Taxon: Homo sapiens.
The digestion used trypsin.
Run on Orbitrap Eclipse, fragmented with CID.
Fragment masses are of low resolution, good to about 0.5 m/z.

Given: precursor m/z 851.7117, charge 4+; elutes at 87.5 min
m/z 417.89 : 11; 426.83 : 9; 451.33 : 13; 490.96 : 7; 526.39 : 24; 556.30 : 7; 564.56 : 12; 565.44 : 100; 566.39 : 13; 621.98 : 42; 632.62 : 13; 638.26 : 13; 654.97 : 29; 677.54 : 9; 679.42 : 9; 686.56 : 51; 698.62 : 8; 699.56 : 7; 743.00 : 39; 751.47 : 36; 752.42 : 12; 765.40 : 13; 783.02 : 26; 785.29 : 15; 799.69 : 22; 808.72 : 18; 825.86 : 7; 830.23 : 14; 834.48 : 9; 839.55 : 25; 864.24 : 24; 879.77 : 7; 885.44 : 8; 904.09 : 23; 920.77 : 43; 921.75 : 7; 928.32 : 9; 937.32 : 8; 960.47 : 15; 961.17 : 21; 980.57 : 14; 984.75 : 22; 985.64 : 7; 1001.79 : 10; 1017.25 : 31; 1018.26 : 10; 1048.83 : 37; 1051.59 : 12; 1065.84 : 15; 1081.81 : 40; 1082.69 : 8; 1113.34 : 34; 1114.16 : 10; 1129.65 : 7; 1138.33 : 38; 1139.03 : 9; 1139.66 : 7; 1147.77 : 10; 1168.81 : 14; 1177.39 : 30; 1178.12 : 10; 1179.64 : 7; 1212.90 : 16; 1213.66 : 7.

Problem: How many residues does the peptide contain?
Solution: Residues: 24.

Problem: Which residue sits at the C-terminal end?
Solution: K, that is, lysine.

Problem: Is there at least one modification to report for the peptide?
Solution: Yes. The peptide carries the following: a TMTpro tag on the N-terminus and a TMTpro tag on K24.

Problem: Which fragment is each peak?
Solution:
y7 2+ 565.44
y9 2+ 686.56
y13 2+ 920.77
y8 2+ 621.98
b16 2+ 1081.81
b17 2+ 1138.33
y15 2+ 1048.83
b4 751.47
y16 2+ 1113.34
b15 2+ 1017.25
y17 2+ 1177.39
b12 2+ 839.55
y12 2+ 864.24
b13 2+ 904.09
y14 2+ 984.75
y11 2+ 799.69
y18 2+ 1212.90
b14 2+ 960.47
y17 3+ 785.29
b6 980.57
b3 638.26
y1 451.33
b7 1051.59
b4 M+1 752.42
y2 564.56
y3 679.42
b5-H2O 834.48
y5-H2O or y20 3+ 885.44
b8 1179.64
y7 1129.65

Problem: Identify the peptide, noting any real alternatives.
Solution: [TMTpro]-DAFITQAQEQQIELLEIPEHSDIK[TMTpro]
Certainty: 0.99